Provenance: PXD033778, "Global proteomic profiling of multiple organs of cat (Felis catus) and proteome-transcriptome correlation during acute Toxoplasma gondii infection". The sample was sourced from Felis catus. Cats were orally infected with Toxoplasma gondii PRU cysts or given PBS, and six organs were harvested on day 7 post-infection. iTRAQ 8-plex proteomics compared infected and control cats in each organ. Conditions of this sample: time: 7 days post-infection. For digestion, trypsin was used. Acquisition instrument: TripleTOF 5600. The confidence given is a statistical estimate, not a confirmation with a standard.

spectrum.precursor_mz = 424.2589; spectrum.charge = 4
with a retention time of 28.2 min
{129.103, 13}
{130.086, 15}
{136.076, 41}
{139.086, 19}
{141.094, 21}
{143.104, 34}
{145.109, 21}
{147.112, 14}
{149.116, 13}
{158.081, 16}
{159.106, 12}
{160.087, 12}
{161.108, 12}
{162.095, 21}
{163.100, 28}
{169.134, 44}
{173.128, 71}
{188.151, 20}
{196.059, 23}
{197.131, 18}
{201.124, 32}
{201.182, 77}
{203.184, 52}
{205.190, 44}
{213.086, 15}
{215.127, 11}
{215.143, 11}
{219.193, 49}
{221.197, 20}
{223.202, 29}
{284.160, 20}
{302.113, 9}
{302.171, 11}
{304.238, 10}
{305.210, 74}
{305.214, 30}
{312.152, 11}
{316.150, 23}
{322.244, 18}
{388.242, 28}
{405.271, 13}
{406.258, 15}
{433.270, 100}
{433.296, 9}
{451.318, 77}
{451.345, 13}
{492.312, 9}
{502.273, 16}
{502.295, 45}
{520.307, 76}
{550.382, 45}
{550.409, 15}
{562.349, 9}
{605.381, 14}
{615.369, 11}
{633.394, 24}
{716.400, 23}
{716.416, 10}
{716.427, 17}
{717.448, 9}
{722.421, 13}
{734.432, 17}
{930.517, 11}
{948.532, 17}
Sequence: (+304.21)-QSLTVDPVVK(+304.21) (very strong)
Mods: an iTRAQ 8-plex tag on the N-terminus and an iTRAQ 8-plex tag on K10
Precursor mass error: -10.0 ppm
Bonds covered: 7 of 9
Protein's organism: Felis catus
Precursor neutral mass: 1693.006 Da
Order not fixed by the main ion series: V5-D6, P7-V8
Assignments:
mz,ion
284.16,int(SLT-18)
302.17,int(SLT)
305.21,cleaved tag
316.15,int(TVD)
405.27,a1
433.27,b1
451.32,y1
492.31,a2
502.30,b2-18
520.31,b2
550.38,y2
605.38,a3
615.37,b3-18
633.39,b3
716.43,b4-18
734.43,b4
930.52,b6-18
948.53,b6